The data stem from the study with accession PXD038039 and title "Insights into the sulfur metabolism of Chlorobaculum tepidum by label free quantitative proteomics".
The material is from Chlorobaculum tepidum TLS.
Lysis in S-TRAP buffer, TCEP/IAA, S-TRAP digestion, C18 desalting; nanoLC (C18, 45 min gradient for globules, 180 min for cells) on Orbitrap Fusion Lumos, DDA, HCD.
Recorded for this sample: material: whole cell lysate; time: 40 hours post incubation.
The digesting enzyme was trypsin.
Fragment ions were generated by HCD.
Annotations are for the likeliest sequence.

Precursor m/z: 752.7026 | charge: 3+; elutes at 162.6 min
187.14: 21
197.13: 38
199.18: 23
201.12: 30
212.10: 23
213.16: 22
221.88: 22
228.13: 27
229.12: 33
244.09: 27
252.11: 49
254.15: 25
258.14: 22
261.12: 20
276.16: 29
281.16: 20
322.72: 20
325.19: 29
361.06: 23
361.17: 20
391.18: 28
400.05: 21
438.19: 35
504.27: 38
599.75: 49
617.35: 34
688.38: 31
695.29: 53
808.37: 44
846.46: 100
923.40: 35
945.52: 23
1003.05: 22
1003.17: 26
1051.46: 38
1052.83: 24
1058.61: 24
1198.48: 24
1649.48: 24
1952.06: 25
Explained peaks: 846.46 is y8 | 695.29 is b5 | 599.75 is b9^2+ | 252.11 is b2 | 808.37 is b6 | 504.27 is y4 | 1051.46 is b8 | 923.40 is b7 | 438.19 is b3 | 617.35 is y5 | 229.12 is int ID | 688.38 is y6 | 201.12 is int ID-CO | 276.16 is y2 | 391.18 is y3 | 244.09 is int DQ | 1198.48 is b9 | 1058.61 is y10 | 945.52 is y9 | 213.16 is int LV | 258.14 is y2-H2O | 261.12 is int M(ox)L
First choice: NHWEQIDQM(ox)LVSAALLDEK
Est. probability: 99%
Modifications: oxidation on M9 | Elemental formula: C98H154N26O33S | Calculated monoisotopic mass: 2255.0892 Da | Precursor error: -1.4 ppm | Intensity explained: 64% | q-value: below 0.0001 | Residues whose order the peaks leave open: N1-H2, E4-Q5, S12-A13, E18-K19